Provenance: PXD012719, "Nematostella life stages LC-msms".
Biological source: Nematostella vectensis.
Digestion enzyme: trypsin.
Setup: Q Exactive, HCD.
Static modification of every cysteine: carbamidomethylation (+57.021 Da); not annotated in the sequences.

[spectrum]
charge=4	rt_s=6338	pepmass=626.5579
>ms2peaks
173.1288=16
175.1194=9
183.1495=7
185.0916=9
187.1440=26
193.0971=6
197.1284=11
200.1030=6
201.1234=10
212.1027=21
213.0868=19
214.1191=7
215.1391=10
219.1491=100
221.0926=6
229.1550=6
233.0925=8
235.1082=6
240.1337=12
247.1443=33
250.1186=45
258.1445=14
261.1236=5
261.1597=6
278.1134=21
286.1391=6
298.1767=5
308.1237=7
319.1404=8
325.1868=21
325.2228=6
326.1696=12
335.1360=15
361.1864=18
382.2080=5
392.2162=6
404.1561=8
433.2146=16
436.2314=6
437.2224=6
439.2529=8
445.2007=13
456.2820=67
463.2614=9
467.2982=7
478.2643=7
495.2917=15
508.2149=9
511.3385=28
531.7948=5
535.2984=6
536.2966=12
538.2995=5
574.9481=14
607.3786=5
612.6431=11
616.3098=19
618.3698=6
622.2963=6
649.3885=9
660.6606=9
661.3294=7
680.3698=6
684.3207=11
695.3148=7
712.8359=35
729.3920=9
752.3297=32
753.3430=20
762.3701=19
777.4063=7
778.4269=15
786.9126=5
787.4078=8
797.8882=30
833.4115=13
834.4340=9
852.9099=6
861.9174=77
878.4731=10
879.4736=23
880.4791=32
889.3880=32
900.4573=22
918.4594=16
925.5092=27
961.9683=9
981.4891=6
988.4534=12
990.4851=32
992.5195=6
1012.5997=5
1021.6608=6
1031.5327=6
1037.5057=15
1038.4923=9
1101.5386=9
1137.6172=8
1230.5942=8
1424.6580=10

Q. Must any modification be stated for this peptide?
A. The answer is no.

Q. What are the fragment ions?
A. 175.1194 (y1), 433.2146 (y4), 695.3148 (y6), 752.3297 (y7), 889.3880 (y8), 445.2007 (y8^2), 988.4534 (y9), 1101.5386 (y10), 1230.5942 (y11), 684.3207 (y12^2), 1424.6580 (y13), 712.8359 (y13^2), 762.3701 (y14^2), 797.8882 (y15^2), 833.4115 (y16^2), 861.9174 (y17^2), 574.9481 (y17^3), 918.4594 (y18^2), 612.6431 (y18^3), 961.9683 (y19^2), 990.4851 (y20^2), 660.6606 (y20^3), 247.1443 (b2), 361.1864 (b3), 852.9099 (y17-H2O^2), 981.4891 (y20-H2O^2), 219.1491 (a2), 622.2963 (p-NH3^4), 173.1288 (int SI-CO), 193.0971 (int YG-CO), 200.1030 (int GAA), 201.1234 (int SI), 214.1191 (int VN), 221.0926 (int YG), 240.1337 (int GSI-H2O), 250.1186 (int NY-CO), 258.1445 (int GSI), 278.1134 (int NY), 308.1237 (int YGS), 335.1360 (int NYG)

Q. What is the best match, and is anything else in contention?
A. FVNYGSIGAAVGHELVHGFDNSGR (confidence 0.99)

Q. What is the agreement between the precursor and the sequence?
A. The expected m/z is 626.5583, making the error -0.6 ppm.